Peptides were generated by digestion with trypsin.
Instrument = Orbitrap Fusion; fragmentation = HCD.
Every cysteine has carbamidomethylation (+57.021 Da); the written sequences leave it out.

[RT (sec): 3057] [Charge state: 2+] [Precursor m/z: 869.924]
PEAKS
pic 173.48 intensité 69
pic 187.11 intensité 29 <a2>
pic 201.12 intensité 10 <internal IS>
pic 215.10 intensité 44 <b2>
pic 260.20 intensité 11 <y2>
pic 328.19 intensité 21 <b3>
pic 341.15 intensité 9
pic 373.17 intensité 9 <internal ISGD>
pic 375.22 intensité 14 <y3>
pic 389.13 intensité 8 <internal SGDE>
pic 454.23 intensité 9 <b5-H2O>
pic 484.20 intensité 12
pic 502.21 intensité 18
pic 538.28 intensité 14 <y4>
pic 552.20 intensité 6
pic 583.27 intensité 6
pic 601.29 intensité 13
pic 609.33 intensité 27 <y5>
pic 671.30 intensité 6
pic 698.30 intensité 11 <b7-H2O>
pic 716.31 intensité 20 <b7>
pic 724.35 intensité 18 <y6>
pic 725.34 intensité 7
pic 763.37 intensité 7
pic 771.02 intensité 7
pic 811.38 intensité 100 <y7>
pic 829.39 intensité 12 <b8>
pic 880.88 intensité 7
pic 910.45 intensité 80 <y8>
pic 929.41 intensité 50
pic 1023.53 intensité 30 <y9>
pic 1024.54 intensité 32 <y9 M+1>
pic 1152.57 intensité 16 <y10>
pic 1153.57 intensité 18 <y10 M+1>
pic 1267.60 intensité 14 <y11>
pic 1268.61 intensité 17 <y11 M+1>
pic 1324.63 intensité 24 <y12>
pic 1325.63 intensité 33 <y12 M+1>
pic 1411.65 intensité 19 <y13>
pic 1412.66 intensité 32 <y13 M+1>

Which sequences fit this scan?
DVISGDELVSDAYDLK
Estimated confidence: very strong, 99%

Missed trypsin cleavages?
No, none.

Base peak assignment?
Ion: y7. m/z: 811.38. Corresponds to the last 7 residues (SDAYDLK), charge 1+.